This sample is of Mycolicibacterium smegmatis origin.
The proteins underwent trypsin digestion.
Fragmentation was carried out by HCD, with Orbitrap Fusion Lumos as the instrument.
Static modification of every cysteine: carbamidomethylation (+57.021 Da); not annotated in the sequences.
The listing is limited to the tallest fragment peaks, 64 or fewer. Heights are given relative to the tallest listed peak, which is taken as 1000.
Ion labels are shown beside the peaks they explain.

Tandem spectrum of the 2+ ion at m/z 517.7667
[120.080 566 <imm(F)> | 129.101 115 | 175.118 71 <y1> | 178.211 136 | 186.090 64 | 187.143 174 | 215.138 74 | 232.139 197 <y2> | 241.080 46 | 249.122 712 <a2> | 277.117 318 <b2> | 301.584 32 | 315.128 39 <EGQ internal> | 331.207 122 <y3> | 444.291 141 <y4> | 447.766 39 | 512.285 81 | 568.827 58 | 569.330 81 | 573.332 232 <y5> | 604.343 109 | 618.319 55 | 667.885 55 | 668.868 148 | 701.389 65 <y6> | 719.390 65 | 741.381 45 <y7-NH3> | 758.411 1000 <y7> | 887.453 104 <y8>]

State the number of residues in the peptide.
Peptide length = 9 residues.

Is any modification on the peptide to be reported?
No, none.

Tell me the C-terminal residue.
Arginine, written R.

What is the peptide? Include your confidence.
FEGQELVGR
Estimated confidence: 0.99

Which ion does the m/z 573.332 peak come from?
It is y5 at m/z 573.332: the last 5 residues (ELVGR), charge 1+.

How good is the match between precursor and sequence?
Computed m/z 517.7669, giving -0.4 ppm error.

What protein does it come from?
Oligopeptide transport ATP-binding protein AppF (MSMEG_0639, A0QQ61), residues 75 to 83.